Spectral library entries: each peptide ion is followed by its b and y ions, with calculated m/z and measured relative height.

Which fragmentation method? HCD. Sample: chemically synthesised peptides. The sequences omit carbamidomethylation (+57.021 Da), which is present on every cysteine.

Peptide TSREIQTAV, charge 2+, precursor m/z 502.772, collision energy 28
m=118.086 i=44 y1
m=189.123 i=52 y2
m=290.171 i=15 y3
m=358.190 i=23 b6^2
m=408.714 i=49 b7^2
m=444.233 i=20 b8^2
m=474.231 i=10 b4
m=587.315 i=41 b5
m=715.373 i=100 b6
m=816.421 i=97 b7
m=887.458 i=80 b8

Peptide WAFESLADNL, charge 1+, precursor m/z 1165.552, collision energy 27
m=258.124 i=26 b2
m=405.192 i=30 b3
m=432.209 i=23 y4
m=534.235 i=64 b4
m=545.293 i=24 y5
m=621.267 i=41 b5
m=632.325 i=32 y6
m=734.351 i=97 b6
m=761.368 i=22 y7
m=805.388 i=85 b7
m=908.436 i=29 y8
m=920.415 i=100 b8
m=1034.458 i=62 b9

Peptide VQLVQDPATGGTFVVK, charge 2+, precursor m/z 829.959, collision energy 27
m=147.113 i=8 y1
m=228.134 i=71 b2
m=246.181 i=7 y2
m=341.218 i=86 b3
m=440.287 i=22 b4
m=568.345 i=6 b5
m=610.320 i=5 y12^2
m=683.372 i=12 b6
m=707.409 i=12 y7
m=716.396 i=5 y14^2
m=808.456 i=9 y8
m=879.493 i=5 y9
m=976.546 i=100 y10
m=1091.573 i=49 y11
m=1219.632 i=61 y12
m=1318.700 i=28 y13
m=1431.784 i=26 y14

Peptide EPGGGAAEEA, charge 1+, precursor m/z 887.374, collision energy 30
m=348.140 i=13 y3
m=398.167 i=20 b5
m=419.177 i=20 y4
m=469.204 i=67 b6
m=540.241 i=100 b7
m=669.284 i=60 b8
m=758.332 i=40 y9
m=798.326 i=20 b9

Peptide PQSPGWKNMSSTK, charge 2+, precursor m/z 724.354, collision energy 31
m=147.113 i=16 y1
m=226.119 i=100 b2
m=248.160 i=12 y2
m=313.151 i=84 b3
m=335.193 i=12 y3
m=422.225 i=12 y4
m=553.265 i=8 y5
m=568.282 i=36 y10^2
m=611.798 i=56 y11^2
m=653.304 i=8 b6
m=667.308 i=44 y6
m=675.827 i=16 y12^2
m=795.403 i=20 y7
m=981.482 i=12 y8
m=1038.504 i=16 y9
m=1135.556 i=92 y10
m=1222.589 i=72 y11

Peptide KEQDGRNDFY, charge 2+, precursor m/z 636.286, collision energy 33
m=182.081 i=27 y1
m=258.145 i=12 b2
m=329.150 i=12 y2
m=386.203 i=6 b3
m=414.702 i=5 b7^2
m=472.215 i=92 b8^2
m=501.230 i=17 b4
m=545.749 i=41 b9^2
m=771.342 i=75 y6
m=886.369 i=55 y7
m=943.423 i=23 b8
m=1014.428 i=95 y8
m=1090.491 i=8 b9
m=1143.470 i=100 y9

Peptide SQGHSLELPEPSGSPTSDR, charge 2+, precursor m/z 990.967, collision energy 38
m=175.119 i=25 y1
m=216.098 i=6 b2
m=273.119 i=2 b3
m=410.178 i=21 b4
m=497.210 i=22 b5
m=575.278 i=15 y5
m=610.294 i=15 b6
m=662.310 i=2 y6
m=719.332 i=6 y7
m=739.337 i=30 b7
m=852.421 i=10 b8
m=903.417 i=67 y9
m=1032.459 i=6 y10
m=1129.512 i=100 y11
m=1242.596 i=28 y12
m=1371.639 i=14 y13
m=1484.723 i=6 y14
m=1571.755 i=9 y15

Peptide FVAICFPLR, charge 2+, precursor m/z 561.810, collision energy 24
m=175.119 i=1 y1
m=247.144 i=46 b2
m=318.181 i=29 b3
m=346.681 i=6 y5^2
m=385.256 i=7 y3
m=403.223 i=3 y6^2
m=431.265 i=5 b4
m=438.742 i=9 y7^2
m=488.276 i=4 y8^2
m=532.324 i=13 y4
m=591.296 i=1 b5
m=692.355 i=47 y5
m=805.439 i=24 y6
m=876.476 i=100 y7
m=975.544 i=3 y8

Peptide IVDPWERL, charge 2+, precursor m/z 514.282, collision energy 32
m=132.102 i=2 y1
m=213.160 i=26 b2
m=288.203 i=4 y2
m=328.187 i=6 b3
m=350.692 i=15 y5^2
m=408.206 i=2 y6^2
m=417.246 i=4 y3
m=603.325 i=10 y4
m=700.378 i=100 y5
m=815.405 i=37 y6
m=914.473 i=10 y7